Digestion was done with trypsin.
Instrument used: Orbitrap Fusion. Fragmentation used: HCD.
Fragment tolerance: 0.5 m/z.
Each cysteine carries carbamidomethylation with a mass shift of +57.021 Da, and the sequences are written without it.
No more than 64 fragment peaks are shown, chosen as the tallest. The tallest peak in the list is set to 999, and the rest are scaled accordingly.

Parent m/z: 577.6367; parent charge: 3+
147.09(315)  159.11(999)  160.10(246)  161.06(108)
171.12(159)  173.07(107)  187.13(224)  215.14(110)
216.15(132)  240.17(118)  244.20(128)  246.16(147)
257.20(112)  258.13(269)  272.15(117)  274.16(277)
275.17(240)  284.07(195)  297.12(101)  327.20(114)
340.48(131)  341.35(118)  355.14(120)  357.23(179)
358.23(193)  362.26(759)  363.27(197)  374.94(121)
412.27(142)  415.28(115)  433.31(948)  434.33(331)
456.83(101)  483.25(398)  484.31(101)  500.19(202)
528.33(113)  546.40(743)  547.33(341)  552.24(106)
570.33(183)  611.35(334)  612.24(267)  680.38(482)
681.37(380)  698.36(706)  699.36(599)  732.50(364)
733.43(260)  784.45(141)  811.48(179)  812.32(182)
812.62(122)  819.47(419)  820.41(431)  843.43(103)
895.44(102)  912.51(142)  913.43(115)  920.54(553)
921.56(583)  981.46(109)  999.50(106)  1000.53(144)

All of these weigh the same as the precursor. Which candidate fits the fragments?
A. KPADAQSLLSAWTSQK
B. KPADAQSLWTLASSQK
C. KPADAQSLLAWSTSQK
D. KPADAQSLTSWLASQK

Candidate D. Matched b and y ions per candidate: 10 for A, 10 for B, 10 for C and 19 for D.

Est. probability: 99%
Fragment ions:
147.09,y(1)
159.11,imm(W)
257.20,y(2)-H2O
275.17,y(2)
362.26,y(3)
363.27,y(3) iso1
412.27,b(4)
415.28,y(4)-H2O
433.31,y(4)
434.33,y(4) iso1
456.83,b(9)²⁺
483.25,b(5)
484.31,b(5) iso1
528.33,y(5)-H2O
546.40,y(5)
547.33,y(5) iso1
611.35,b(6)
680.38,b(7)-H2O
698.36,b(7)
732.50,y(6)
811.48,b(8)
819.47,y(7)
912.51,b(9)
920.54,y(8)
999.50,b(10)